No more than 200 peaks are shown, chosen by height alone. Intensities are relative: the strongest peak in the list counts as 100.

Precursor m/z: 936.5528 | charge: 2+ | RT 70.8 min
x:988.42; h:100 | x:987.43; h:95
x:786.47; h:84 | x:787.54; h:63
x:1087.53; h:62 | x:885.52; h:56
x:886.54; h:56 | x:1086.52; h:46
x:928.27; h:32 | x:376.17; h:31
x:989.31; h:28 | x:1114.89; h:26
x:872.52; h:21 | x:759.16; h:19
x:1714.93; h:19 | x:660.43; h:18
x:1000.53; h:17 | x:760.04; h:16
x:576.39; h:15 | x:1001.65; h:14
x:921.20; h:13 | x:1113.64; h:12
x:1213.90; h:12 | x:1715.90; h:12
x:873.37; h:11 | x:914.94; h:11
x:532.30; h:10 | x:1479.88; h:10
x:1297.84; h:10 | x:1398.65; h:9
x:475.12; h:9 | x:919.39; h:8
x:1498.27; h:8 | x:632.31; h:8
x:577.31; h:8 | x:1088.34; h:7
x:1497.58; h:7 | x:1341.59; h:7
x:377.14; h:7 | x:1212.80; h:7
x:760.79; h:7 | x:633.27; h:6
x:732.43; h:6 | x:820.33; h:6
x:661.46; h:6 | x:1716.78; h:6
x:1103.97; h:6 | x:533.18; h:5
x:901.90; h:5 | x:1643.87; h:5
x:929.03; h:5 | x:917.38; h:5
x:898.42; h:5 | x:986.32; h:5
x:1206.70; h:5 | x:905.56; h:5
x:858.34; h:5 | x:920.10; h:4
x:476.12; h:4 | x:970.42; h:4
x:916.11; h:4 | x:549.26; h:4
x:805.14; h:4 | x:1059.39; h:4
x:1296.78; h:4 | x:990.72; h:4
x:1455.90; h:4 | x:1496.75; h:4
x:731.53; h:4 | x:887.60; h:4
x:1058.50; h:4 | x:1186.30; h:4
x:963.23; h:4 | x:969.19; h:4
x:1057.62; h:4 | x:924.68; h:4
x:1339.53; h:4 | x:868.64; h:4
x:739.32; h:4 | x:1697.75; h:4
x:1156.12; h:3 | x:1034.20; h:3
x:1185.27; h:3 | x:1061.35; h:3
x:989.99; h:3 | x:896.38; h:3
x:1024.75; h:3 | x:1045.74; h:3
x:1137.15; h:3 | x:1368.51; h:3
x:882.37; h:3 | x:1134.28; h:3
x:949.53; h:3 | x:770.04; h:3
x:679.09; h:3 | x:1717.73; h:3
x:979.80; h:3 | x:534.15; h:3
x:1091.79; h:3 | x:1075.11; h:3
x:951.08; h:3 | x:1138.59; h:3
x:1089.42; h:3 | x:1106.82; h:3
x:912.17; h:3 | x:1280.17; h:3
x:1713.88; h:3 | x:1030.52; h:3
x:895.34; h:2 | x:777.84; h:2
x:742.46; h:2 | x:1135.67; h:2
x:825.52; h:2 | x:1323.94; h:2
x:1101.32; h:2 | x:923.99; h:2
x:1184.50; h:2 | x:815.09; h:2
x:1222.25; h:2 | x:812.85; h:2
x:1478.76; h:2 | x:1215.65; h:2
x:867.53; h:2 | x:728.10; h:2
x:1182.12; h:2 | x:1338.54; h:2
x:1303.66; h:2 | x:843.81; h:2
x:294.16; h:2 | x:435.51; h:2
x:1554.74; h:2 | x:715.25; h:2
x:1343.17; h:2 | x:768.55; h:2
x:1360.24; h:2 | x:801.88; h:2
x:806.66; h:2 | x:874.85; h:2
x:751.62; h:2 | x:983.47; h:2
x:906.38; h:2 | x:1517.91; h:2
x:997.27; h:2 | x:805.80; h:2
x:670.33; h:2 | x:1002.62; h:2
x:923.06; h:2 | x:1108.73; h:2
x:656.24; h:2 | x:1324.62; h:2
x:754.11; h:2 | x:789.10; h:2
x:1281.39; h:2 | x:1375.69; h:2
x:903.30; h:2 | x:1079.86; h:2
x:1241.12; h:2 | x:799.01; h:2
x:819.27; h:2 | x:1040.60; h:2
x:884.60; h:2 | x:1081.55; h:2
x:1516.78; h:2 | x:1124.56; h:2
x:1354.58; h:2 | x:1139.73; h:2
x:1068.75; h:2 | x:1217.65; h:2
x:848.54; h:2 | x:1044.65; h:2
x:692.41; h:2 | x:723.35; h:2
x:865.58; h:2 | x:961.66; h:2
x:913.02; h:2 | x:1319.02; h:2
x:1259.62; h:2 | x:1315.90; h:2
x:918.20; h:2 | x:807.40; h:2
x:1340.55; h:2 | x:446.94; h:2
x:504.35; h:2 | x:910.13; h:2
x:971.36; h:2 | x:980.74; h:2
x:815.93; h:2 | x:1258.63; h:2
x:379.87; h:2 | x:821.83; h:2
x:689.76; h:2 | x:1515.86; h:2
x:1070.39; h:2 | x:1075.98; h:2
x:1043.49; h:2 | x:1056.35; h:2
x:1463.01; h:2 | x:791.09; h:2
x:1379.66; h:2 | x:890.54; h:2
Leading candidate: [TMT6plex]-GMNQVLDVPLTVK[TMT6plex], probability 99%
Intensity explained: 36% | Protein: tRNA-dihydrouridine(47) synthase [NAD(P)(+)]-like (DUS3L, Q96G46) | Protein positions: 423-435 | Organism: Homo sapiens
Peaks accounted for: [(987.43, "b(7)+"), (786.47, "y(5)+"), (885.52, "y(6)+"), (1086.52, "b(8)+"), (376.17, "y(1)+"), (872.52, "b(6)+"), (759.16, "b(5)+"), (660.43, "b(4)+"), (1000.53, "y(7)+"), (576.39, "y(3)+"), (1001.65, "y(7)+ isotope"), (1113.64, "y(8)+"), (873.37, "b(6)+ isotope"), (532.30, "b(3)+"), (1479.88, "b(12)-NH3+"), (475.12, "y(2)+"), (632.31, "a(4)+"), (577.31, "y(3)+ isotope"), (377.14, "y(1)+ isotope"), (1212.80, "y(9)+"), (661.46, "b(4)+ isotope"), (970.42, "b(7)-NH3+"), (1296.78, "b(10)+"), (1496.75, "b(12)+"), (1478.76, "b(12)-H2O+"), (867.53, "y(6)-H2O+"), (971.36, "b(7)-NH3+ isotope")]

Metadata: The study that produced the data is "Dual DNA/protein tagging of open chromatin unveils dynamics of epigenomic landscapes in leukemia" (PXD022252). Source species: Homo sapiens. The study introduces iDAPT, a combined transposase/peroxidase method that tags DNA and proteins at accessible chromatin, and uses iDAPT-MS to identify proteins bound to open chromatin. It was applied to human leukemia cell lines, including granulocytic differentiation of acute promyelocytic leukemia cells. Conditions are multiplexed by TMT labelling within each run. Sample conditions: material: nuclear lysate; extract: streptavidin enrichment of biotin-tagged chromatin proteins. Enzyme: trypsin. Instrument and fragmentation method: LTQ Orbitrap, CID. MS2 resolution: low (0.5 m/z tolerance).